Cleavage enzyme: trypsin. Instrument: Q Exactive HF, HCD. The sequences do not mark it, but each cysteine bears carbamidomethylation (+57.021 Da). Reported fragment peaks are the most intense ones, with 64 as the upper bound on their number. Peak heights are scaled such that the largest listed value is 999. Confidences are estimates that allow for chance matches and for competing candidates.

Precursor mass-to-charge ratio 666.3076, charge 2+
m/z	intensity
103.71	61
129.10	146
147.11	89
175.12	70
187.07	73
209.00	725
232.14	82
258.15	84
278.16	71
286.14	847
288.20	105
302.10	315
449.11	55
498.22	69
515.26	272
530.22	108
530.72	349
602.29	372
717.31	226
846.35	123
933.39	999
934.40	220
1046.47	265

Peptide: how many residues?
Residue count: 13.

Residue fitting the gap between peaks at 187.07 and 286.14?
The observed gap, 99.07, agrees with the residue mass of valine (V), 99.07.

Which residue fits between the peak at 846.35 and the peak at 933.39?
The residue mass of serine (S) is 87.03, which matches the gap of 87.04.

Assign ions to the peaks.
175.12 y1 +R, 232.14 y2 +G, 515.26 y5 +PGE, 602.29 y6 +S, 717.31 y7 +D, 846.35 y8 +E, 933.39 y9 +S, 1046.47 y10 +L, 187.07 b2 +AD, 286.14 b3 +V, 258.15 a3

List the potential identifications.
ADVLSEDSPGEGR
Certainty: near certain
Lower-ranked matches: none

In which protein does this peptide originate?
Dentin sialophosphoprotein-like protein (T5N23_120, Q9M1S4), residues 491 to 503 (other genes whose proteins hold it: 2).

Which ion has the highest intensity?
The peak at m/z 933.39 belongs to y9, i.e. the last 9 residues (SEDSPGEGR), charge 1+.

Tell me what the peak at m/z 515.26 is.
m/z 515.26 is due to y5, that is, the last 5 residues (PGEGR), charge 1+.